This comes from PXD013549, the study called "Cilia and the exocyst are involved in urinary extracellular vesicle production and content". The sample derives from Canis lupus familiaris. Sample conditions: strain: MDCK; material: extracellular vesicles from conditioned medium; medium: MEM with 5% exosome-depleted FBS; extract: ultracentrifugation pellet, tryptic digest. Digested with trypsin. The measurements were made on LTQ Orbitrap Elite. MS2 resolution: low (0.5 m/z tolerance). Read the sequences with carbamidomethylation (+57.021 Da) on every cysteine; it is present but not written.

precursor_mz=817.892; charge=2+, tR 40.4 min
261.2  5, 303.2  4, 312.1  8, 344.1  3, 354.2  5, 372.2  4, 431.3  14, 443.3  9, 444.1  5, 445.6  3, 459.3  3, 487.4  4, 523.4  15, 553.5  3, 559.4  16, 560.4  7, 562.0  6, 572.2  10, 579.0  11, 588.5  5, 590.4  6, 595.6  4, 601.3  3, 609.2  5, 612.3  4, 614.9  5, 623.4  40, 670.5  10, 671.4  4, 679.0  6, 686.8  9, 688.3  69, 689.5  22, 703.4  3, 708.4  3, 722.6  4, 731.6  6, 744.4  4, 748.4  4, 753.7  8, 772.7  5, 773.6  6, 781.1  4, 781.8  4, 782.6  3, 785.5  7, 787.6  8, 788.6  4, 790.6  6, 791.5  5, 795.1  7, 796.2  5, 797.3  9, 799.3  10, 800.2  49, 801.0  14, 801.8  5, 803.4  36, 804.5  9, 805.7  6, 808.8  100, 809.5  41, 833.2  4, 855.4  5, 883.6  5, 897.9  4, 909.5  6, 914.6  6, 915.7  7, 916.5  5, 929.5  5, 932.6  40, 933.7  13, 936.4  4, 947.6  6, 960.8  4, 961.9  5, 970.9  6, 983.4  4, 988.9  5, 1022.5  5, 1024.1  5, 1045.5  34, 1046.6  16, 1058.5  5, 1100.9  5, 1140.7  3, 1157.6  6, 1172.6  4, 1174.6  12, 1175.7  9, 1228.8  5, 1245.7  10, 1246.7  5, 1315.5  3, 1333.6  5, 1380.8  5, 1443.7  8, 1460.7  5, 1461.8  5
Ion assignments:
b2: 261.2
y2: 303.2
b3-18: 372.2
y3: 431.3
b4-18: 443.3
y8(2+): 523.4
y4: 559.4
y4 isotope: 560.4
b5-18: 572.2
y9-18(2+): 579.0
y10(2+): 623.4
y5-18: 670.5
y5 or y11(2+): 688.3
b6: 703.4
y6-18: 785.5
y6: 803.4
y6 isotope: 804.5
prec-18(2+): 808.8
y7-18: 914.6
y7: 932.6
y7 isotope: 933.7
y8: 1045.5
y8 isotope: 1046.6
b9-18: 1058.5
y9-17: 1157.6
y9: 1174.6
y9 isotope: 1175.7
y10: 1245.7
y10 isotope: 1246.7
b11-17: 1315.5
b12-17: 1443.7
b12: 1460.7
b12 isotope: 1461.8
Suggested sequence: EMEAELEDEKKQR
Posterior probability: 99%
Calculated monoisotopic mass: 1633.7618 Da
Explained intensity: 55%
Backbone bonds with an ion: 10 of 12
Protein: Myosin-9 (MYH9, Q258K2)
Order not fixed by the main ion series: E1-M2, D8-E9